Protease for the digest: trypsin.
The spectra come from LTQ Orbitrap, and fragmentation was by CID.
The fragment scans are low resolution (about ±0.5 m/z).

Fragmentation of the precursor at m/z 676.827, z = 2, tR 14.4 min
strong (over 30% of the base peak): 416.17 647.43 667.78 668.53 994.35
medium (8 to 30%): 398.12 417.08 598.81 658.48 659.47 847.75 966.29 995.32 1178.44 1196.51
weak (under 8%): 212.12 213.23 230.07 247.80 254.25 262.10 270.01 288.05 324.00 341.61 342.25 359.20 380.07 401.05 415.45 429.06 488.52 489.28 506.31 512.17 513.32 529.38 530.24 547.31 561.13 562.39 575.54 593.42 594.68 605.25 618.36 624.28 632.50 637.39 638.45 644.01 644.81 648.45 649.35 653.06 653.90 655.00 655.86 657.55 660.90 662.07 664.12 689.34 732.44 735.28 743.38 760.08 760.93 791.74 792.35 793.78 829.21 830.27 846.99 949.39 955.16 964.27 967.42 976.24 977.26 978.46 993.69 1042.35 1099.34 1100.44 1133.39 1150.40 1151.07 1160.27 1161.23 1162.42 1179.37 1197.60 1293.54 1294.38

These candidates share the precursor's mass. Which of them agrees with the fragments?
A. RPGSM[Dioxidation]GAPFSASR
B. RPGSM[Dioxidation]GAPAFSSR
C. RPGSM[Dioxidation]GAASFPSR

RPGSM[Dioxidation]GAASFPSR, candidate C.

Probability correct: 0.90
Explained peaks:
* 359.20 = y3
* 1042.35 = y10
* 1099.34 = y11
* 1196.51 = y12
* 598.81 = y12^2
* 254.25 = b2
* 398.12 = b4
* 561.13 = b5
* 760.08 = b8
* 994.35 = b10
* 1178.44 = b12
* 380.07 = b4-H2O
* 829.21 = b9-H2O
* 830.27 = b9-NH3
* 976.24 = b10-H2O
* 966.29 = a10
* 667.78 = prec-H2O^2
* 995.32 = b10+i
* 1100.44 = y11+i
* 1197.60 = y12+i